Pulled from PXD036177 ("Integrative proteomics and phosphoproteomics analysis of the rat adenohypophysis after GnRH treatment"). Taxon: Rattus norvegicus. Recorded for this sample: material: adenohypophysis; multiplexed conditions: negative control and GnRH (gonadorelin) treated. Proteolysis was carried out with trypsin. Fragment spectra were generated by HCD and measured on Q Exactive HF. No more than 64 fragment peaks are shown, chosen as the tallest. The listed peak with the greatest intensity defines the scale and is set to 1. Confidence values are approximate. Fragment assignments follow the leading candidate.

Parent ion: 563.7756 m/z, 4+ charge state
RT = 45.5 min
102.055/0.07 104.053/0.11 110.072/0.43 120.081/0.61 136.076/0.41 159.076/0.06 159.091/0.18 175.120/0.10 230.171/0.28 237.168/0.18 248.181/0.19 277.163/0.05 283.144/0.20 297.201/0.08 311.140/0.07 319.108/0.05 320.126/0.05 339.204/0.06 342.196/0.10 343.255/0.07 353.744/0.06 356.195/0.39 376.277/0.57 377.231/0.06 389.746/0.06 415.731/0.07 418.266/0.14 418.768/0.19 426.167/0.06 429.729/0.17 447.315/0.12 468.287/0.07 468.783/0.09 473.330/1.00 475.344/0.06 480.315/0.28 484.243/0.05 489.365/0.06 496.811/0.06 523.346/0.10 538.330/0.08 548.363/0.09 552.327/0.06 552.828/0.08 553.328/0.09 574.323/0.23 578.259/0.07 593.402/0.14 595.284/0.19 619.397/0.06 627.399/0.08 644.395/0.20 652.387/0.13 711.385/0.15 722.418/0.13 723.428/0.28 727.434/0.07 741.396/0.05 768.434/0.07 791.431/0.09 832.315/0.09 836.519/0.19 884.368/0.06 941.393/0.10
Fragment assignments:
104.053  M immonium
120.081  F immonium
136.076  Y immonium
230.171  cleaved tag
237.168  y2²⁺
283.144  a2
311.140  b2
319.108  int(M[+15.9949]GN)
320.126  int(FGD)
376.277  y1
426.167  b3
473.330  y2
644.395  y4
727.434  y5-CH4SO
791.431  y5
832.315  b7
Candidates:
#1 YFDSFGDLSSASAIM[+15.9949]GNPK[+229.1629] (0.90)
Precursor error: +2.8 ppm; Matched intensity: 41%; Cleavages seen: 7 of 18; Precursor neutral mass: 2251.073 Da